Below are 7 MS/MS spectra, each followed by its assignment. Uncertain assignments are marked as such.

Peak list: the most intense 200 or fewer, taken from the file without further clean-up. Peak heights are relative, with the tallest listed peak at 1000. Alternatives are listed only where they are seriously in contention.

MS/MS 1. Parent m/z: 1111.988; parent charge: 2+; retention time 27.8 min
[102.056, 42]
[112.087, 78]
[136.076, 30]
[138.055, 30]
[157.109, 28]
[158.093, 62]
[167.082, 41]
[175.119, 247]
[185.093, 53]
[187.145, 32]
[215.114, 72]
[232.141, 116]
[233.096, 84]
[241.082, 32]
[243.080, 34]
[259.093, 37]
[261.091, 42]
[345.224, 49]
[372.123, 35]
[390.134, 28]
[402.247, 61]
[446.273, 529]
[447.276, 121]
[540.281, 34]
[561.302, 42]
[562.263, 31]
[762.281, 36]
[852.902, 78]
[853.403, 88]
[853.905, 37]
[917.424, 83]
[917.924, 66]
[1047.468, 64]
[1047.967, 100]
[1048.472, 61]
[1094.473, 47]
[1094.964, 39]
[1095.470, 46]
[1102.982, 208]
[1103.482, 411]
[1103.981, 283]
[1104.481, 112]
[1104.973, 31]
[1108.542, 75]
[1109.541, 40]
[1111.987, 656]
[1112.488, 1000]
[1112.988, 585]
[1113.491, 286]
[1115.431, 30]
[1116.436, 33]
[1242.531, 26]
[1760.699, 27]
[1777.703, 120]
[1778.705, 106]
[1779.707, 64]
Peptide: EMEENFALEAANYQDTIGR with a sodium ion in place of a proton (+21.982 Da); the site is not settled, 90%
Protein match: Vimentin (Vim, P20152)
Position in protein: 346-364
Fragment annotation: {"102.056": "a1", "112.087": "imm(R-NH3)", "136.076": "imm(Y)", "157.109": "y1-H2O", "158.093": "y1-NH3", "175.119": "y1", "215.114": "y2-NH3", "232.141": "y2", "233.096": "a2", "243.080": "b2-H2O", "261.091": "b2", "345.224": "y3", "372.123": "b3-H2O", "390.134": "b3", "446.273": "y4", "447.276": "y4 isotope", "561.302": "y5", "917.424": "y16++", "917.924": "y16++ isotope", "1047.468": "y18++", "1047.967": "y18++ isotope", "1048.472": "y18++ 2nd isotope", "1102.982": "prec-H2O++", "1103.482": "prec-NH3++", "1103.981": "prec-NH3++ isotope", "1104.481": "prec-NH3++ 2nd isotope", "1108.542": "y10", "1109.541": "y10 isotope", "1111.987": "prec++", "1112.488": "prec++ isotope", "1112.988": "prec++ 2nd isotope", "1113.491": "prec++ 3rd isotope", "1115.431": "b9", "1116.436": "b9 isotope", "1777.703": "b15", "1778.705": "b15 isotope", "1779.707": "b15 2nd isotope"}

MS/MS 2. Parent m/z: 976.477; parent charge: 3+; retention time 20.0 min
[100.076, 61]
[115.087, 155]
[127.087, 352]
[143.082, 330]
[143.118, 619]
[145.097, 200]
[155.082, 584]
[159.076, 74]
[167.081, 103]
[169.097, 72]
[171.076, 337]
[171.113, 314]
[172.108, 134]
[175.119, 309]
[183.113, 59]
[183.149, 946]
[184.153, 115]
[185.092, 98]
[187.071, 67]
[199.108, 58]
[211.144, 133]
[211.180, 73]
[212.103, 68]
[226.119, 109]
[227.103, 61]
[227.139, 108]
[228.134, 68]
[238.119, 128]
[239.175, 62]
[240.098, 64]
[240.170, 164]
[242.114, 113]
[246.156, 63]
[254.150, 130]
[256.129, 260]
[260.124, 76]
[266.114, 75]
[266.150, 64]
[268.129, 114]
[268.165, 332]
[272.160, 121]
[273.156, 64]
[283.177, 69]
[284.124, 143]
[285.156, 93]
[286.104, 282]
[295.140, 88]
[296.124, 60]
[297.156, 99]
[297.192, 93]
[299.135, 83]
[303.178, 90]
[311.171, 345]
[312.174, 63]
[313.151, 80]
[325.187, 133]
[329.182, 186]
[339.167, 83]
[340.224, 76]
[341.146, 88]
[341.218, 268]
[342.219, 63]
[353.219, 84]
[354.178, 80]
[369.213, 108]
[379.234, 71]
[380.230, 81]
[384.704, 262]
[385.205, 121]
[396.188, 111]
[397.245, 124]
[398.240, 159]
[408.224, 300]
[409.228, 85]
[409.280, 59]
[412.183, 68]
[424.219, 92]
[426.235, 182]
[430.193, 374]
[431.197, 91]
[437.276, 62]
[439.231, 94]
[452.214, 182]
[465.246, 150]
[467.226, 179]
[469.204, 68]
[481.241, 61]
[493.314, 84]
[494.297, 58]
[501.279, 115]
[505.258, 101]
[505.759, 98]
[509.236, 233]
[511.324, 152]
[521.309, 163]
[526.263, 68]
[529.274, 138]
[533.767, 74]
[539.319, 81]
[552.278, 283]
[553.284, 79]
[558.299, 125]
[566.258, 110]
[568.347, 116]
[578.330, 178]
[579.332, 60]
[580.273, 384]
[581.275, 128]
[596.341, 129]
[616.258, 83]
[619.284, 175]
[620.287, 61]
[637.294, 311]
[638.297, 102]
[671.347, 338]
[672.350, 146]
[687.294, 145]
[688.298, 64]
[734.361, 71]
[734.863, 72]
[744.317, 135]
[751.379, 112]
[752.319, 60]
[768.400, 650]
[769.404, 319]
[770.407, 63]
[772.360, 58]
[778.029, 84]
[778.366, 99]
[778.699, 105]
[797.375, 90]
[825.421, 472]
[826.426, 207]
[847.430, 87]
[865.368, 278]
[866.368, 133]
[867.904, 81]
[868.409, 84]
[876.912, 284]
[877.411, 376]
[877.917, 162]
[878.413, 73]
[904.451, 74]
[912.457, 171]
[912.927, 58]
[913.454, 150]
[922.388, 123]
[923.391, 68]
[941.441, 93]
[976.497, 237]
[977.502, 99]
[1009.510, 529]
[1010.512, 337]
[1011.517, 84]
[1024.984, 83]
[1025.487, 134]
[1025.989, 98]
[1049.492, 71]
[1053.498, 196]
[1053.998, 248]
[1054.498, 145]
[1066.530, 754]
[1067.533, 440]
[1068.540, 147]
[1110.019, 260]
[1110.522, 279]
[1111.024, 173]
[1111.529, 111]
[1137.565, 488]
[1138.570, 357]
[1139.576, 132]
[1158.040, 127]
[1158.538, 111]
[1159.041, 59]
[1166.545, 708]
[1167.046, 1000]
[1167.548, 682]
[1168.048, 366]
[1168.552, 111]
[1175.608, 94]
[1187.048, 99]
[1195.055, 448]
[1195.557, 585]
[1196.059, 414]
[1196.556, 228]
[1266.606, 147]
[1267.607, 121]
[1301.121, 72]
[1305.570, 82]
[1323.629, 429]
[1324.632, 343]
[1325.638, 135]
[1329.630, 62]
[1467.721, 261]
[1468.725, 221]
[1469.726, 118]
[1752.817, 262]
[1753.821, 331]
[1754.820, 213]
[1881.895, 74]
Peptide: GLTGPIGP(ox)P(ox)GP(ox)AGAP(ox)GDKGEAGPSGPP(ox)GPTGAR, 55%
Fragment annotation: {"127.087": "GP-CO internal", "143.082": "GP(ox)-CO internal", "143.118": "a2", "155.082": "GP internal", "159.076": "TG internal", "171.076": "GP(ox) internal", "171.113": "b2", "175.119": "y1", "183.149": "PI-CO internal", "184.153": "PI-CO internal isotope", "185.092": "P(ox)A internal", "187.071": "GE internal", "199.108": "PT internal", "211.144": "PI internal", "226.119": "AGP internal", "227.103": "P(ox)P(ox) internal", "238.119": "TGP-H2O internal", "242.114": "GP(ox)A internal", "246.156": "y2", "254.150": "b3-H2O", "256.129": "TGP internal", "268.129": "GPP(ox) internal", "268.165": "GPI internal", "272.160": "b3", "284.124": "GP(ox)P(ox) internal", "286.104": "P(ox)GD internal", "299.135": "GP(ox)AG internal", "303.178": "y3", "311.171": "b4-H2O", "312.174": "b4-H2O isotope", "313.151": "P(ox)AGA internal", "325.187": "GPIG internal", "329.182": "b4", "339.167": "PSGP internal", "341.146": "GP(ox)P(ox)G internal", "369.213": "LTGP internal", "384.704": "y8++", "385.205": "y8++ isotope", "398.240": "a5", "408.224": "b5-H2O", "409.228": "b5-H2O isotope", "412.183": "P(ox)GP(ox)AG internal", "426.235": "b5", "430.193": "DKGE internal", "431.197": "DKGE internal isotope", "452.214": "PSGPP(ox) internal", "501.279": "y5", "505.258": "y11++", "505.759": "y11++ isotope", "509.236": "PSGPP(ox)G internal", "511.324": "a6", "521.309": "b6-H2O", "533.767": "y12++", "539.319": "b6", "558.299": "y6", "568.347": "a7", "578.330": "b7-H2O", "579.332": "b7-H2O isotope", "596.341": "b7", "671.347": "y7", "672.350": "y7 isotope", "751.379": "y8-NH3", "768.400": "y8", "769.404": "y8 isotope", "770.407": "y8 2nd isotope", "825.421": "y9", "826.426": "y9 isotope", "912.457": "y10", "913.454": "y10 isotope", "1009.510": "y11", "1010.512": "y11 isotope", "1011.517": "y11 2nd isotope", "1024.984": "y23++", "1025.487": "y23++ isotope", "1025.989": "y23++ 2nd isotope", "1049.492": "y12-NH3", "1053.498": "y24++", "1053.998": "y24++ isotope", "1054.498": "y24++ 2nd isotope", "1066.530": "y12", "1067.533": "y12 isotope", "1068.540": "y12 2nd isotope", "1110.019": "y25++", "1110.522": "y25++ isotope", "1111.024": "y25++ 2nd isotope", "1111.529": "y25++ 3rd isotope", "1137.565": "y13", "1138.570": "y13 isotope", "1139.576": "y13 2nd isotope", "1158.040": "y26-NH3++", "1158.538": "y26-NH3++ isotope", "1159.041": "y26-NH3++ 2nd isotope", "1166.545": "y26++", "1167.046": "y26++ isotope", "1167.548": "y26++ 2nd isotope", "1168.048": "y26++ 3rd isotope", "1195.055": "y27++", "1195.557": "y27++ isotope", "1196.059": "y27++ 2nd isotope", "1196.556": "y27++ 3rd isotope", "1266.606": "y14", "1267.607": "y14 isotope", "1323.629": "y15", "1324.632": "y15 isotope", "1325.638": "y15 2nd isotope"}

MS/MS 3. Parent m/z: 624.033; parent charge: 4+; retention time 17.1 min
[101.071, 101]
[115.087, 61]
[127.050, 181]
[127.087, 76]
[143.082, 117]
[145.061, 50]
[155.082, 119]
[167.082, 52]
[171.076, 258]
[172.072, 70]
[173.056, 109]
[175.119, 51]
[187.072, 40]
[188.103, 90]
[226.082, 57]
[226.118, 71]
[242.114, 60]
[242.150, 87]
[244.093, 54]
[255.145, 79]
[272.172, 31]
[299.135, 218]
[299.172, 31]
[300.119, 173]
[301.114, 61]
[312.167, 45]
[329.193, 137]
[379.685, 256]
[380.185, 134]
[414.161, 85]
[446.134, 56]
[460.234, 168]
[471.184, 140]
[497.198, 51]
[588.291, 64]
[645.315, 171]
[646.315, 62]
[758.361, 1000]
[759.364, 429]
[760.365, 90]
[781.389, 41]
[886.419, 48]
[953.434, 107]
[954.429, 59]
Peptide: GDAGP(ox)AGPKGEP(ox)GSPGENGAP(ox)GQMGPR, 20%; GDAGP(ox)AGPKGEPGSP(ox)GENGAP(ox)GQMGPR, 20%; GDAGPAGPKGEP(ox)GSP(ox)GENGAP(ox)GQMGPR, 10%; GDAGPAGP(ox)KGEP(ox)GSPGENGAP(ox)GQMGPR, 10%
Same sequence; the site is what is uncertain.
Fragment annotation (first sequence): {"101.071": "imm(Q)", "127.087": "GP-CO internal", "143.082": "GP(ox)-CO internal", "145.061": "a2", "155.082": "GP internal", "171.076": "GP(ox) internal", "172.072": "NG internal", "173.056": "b2", "175.119": "y1", "187.072": "DA internal", "226.082": "b3-H2O", "226.118": "AGP internal", "242.114": "AGP(ox) internal", "244.093": "b3", "255.145": "y2-NH3", "272.172": "y2", "299.135": "P(ox)GQ internal", "300.119": "GEP(ox) internal", "301.114": "b4", "312.167": "y3-NH3", "329.193": "y3", "379.685": "y7++", "380.185": "y7++ isotope", "414.161": "b5", "460.234": "y4", "588.291": "y5", "645.315": "y6", "646.315": "y6 isotope", "758.361": "y7", "759.364": "y7 isotope", "760.365": "y7 2nd isotope", "886.419": "y9", "953.434": "b11", "954.429": "b11 isotope"}

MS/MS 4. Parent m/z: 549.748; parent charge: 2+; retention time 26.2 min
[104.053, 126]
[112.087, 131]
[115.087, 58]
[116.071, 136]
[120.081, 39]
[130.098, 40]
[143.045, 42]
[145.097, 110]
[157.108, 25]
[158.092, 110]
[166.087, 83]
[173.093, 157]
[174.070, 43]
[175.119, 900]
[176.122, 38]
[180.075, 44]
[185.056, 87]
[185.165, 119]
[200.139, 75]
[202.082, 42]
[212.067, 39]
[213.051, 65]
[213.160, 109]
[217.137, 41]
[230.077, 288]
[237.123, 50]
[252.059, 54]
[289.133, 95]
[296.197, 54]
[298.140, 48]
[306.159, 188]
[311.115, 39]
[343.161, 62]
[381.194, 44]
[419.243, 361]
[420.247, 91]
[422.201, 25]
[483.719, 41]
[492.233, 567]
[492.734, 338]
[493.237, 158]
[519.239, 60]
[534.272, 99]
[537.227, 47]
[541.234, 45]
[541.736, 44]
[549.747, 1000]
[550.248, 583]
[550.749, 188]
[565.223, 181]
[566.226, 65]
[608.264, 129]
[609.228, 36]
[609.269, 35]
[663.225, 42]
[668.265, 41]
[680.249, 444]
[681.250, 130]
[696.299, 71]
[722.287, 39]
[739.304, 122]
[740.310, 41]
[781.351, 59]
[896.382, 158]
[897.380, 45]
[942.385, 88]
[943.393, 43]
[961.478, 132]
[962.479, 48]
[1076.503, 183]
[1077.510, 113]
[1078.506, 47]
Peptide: DNLAEDIMR, carrying a sodium ion in place of a proton (+21.982 Da) at an undetermined site, 90%
Protein match: Vimentin (Vim, P20152)
Position in protein: 176-184
Fragment annotation: {"104.053": "imm(M)", "112.087": "imm(R-NH3)", "157.108": "y1-H2O", "158.092": "y1-NH3", "175.119": "y1", "176.122": "y1 isotope", "202.082": "a2", "212.067": "b2-H2O", "213.051": "b2-NH3", "230.077": "b2", "289.133": "y2-NH3", "306.159": "y2", "343.161": "b3", "419.243": "y3", "420.247": "y3 isotope", "483.719": "y8-NH3++", "492.233": "y8++", "492.734": "y8++ isotope", "493.237": "y8++ 2nd isotope", "534.272": "y4", "537.227": "a5", "541.234": "prec-NH3++", "541.736": "prec-NH3++ isotope", "549.747": "prec++", "550.248": "prec++ isotope", "550.749": "prec++ 2nd isotope", "565.223": "b5", "566.226": "b5 isotope", "663.225": "b6-NH3", "668.265": "y5-NH3", "680.249": "b6", "681.250": "b6 isotope", "739.304": "y6-NH3", "740.310": "y6-NH3 isotope"}

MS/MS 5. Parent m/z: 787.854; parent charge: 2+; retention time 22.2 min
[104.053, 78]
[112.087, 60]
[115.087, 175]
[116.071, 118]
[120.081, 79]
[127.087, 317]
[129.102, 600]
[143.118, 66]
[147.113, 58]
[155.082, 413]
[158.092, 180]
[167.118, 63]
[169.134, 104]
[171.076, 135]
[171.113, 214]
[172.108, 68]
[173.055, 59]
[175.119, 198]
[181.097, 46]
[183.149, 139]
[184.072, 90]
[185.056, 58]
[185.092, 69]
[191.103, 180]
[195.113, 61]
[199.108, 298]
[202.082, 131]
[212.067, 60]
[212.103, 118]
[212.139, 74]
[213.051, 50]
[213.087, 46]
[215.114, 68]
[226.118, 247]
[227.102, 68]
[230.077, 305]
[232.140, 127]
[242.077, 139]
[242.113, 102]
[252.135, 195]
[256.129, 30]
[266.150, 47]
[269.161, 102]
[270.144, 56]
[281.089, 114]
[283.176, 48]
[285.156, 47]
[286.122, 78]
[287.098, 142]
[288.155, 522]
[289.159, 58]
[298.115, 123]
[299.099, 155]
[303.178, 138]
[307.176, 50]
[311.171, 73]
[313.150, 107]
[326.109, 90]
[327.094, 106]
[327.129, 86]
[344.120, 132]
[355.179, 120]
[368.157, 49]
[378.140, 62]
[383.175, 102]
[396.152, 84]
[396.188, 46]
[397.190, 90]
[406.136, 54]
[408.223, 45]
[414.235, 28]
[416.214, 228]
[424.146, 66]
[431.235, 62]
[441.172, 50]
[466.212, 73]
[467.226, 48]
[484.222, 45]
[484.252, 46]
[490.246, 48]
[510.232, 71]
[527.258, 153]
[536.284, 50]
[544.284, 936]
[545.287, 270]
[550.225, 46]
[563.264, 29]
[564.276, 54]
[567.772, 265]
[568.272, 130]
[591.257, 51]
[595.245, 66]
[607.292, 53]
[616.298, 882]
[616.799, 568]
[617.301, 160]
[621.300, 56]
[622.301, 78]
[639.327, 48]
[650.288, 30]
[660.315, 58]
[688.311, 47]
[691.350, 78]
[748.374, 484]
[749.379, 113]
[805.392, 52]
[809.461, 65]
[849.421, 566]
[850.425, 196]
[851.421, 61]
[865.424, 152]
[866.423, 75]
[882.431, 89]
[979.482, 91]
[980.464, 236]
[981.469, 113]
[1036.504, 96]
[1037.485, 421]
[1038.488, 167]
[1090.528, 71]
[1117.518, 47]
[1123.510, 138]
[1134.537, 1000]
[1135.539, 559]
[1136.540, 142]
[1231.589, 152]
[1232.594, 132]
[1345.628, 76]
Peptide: (cam)-GDGGPPGMTGFP(ox)GAAGR, 75%
Fragment annotation: {"104.053": "imm(M)", "112.087": "imm(R-NH3)", "120.081": "imm(F)", "127.087": "GP-CO internal", "155.082": "GP internal", "158.092": "y1-NH3", "167.118": "PP-CO internal", "171.076": "P(ox)G internal", "173.055": "DG internal", "175.119": "y1", "195.113": "PP internal", "202.082": "a2", "212.067": "b2-H2O", "212.103": "GGP internal", "215.114": "y2-NH3", "230.077": "b2", "232.140": "y2", "242.113": "P(ox)GA internal", "252.135": "GPP internal", "286.122": "PGM internal", "287.098": "b3", "303.178": "y3", "313.150": "P(ox)GAA internal", "326.109": "b4-H2O", "327.129": "DGGP internal", "344.120": "b4", "383.175": "PPGM internal", "431.235": "y5", "441.172": "b5", "484.222": "PPGMT internal", "527.258": "y6-NH3", "544.284": "y6", "545.287": "y6 isotope", "567.772": "y12++", "568.272": "y12++ isotope", "591.257": "PGMTGF internal", "595.245": "b7", "607.292": "y13-H2O++", "616.298": "y13++", "616.799": "y13++ isotope", "617.301": "y13++ 2nd isotope", "691.350": "y7", "748.374": "y8", "749.379": "y8 isotope", "849.421": "y9", "850.425": "y9 isotope", "851.421": "y9 2nd isotope", "980.464": "y10", "981.469": "y10 isotope", "1037.485": "y11", "1038.488": "y11 isotope", "1117.518": "y12-NH3", "1134.537": "y12", "1135.539": "y12 isotope", "1136.540": "y12 2nd isotope", "1231.589": "y13", "1232.594": "y13 isotope", "1345.628": "y15"}

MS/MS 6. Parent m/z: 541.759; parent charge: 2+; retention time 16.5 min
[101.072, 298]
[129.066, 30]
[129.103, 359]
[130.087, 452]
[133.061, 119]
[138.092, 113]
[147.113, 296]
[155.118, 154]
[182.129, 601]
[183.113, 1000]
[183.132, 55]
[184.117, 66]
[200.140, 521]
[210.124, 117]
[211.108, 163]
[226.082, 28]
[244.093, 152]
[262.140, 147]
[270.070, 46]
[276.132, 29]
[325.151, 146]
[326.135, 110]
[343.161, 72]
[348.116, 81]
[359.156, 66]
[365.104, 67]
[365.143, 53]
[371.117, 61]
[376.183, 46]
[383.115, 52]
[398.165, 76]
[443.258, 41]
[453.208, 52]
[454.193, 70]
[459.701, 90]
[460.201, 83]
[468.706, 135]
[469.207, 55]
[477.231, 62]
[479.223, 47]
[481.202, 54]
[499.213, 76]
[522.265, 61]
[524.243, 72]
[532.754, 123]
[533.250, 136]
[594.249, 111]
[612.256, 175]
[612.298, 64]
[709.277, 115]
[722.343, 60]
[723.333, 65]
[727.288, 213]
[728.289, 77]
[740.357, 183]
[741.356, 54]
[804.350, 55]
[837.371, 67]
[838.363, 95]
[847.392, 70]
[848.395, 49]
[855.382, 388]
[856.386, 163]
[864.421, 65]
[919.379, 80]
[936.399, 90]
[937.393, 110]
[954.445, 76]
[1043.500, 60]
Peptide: QVDQLTNDK, carrying a sodium ion in place of a proton (+21.982 Da) at an undetermined site, 90%
Protein match: Vimentin (Vim, P20152)
Position in protein: 160-168
Fragment annotation: {"101.072": "a1", "129.103": "y1-H2O", "130.087": "y1-NH3", "147.113": "y1", "200.140": "a2", "210.124": "b2-H2O", "211.108": "b2-NH3", "244.093": "DQ internal", "325.151": "b3-H2O", "326.135": "b3-NH3", "343.161": "b3", "398.165": "y3", "453.208": "b4-H2O", "454.193": "b4-NH3", "481.202": "y4-H2O", "499.213": "y4", "532.754": "prec-H2O++", "533.250": "prec-NH3++", "612.298": "y5", "722.343": "y6-H2O", "723.333": "y6-NH3", "740.357": "y6", "741.356": "y6 isotope", "837.371": "y7-H2O", "838.363": "y7-NH3", "855.382": "y7", "856.386": "y7 isotope", "919.379": "b8-NH3", "936.399": "b8", "954.445": "y8"}

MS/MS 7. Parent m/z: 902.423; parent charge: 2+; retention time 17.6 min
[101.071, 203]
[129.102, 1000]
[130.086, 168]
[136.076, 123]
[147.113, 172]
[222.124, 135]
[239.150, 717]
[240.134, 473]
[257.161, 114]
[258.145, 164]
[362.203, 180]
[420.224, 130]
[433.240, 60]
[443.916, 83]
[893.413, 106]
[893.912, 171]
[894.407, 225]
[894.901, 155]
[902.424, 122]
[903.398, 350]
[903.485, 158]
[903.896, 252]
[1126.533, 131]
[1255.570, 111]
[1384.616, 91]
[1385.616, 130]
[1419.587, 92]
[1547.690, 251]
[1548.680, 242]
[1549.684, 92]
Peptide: QKYEETQAELEASQK with a sodium ion in place of a proton (+21.982 Da) (unlocalised), 90%
Protein match: Myosin-4 (Myh4, Q5SX39)
Position in protein: 1462-1476
Fragment annotation: {"101.071": "a1", "129.102": "y1-H2O", "130.086": "y1-NH3", "136.076": "imm(Y)", "147.113": "y1", "239.150": "b2-H2O", "240.134": "b2-NH3", "257.161": "b2", "258.145": "y2-NH3", "362.203": "y3", "420.224": "b3", "433.240": "y4", "893.413": "prec-H2O++", "893.912": "prec-NH3++", "894.407": "prec-NH3++ isotope", "894.901": "prec-NH3++ 2nd isotope", "902.424": "prec++", "1126.533": "y10", "1255.570": "y11", "1384.616": "y12", "1385.616": "y12 isotope", "1547.690": "y13"}

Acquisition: The analysed material came from Mus musculus. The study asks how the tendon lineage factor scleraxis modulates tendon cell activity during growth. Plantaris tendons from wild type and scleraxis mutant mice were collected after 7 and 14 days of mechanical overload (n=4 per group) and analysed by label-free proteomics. Plantaris tendon proteins extracted with 4 M guanidine-HCl; soluble fraction digested with trypsin on StrataClean resin after DTT reduction and iodoacetamide alkylation; nano LC-MS/MS on Ultimate 3000 coupled to Q Exactive. Enzyme used for proteolysis: trypsin. Tandem mass spectra were obtained on Q Exactive.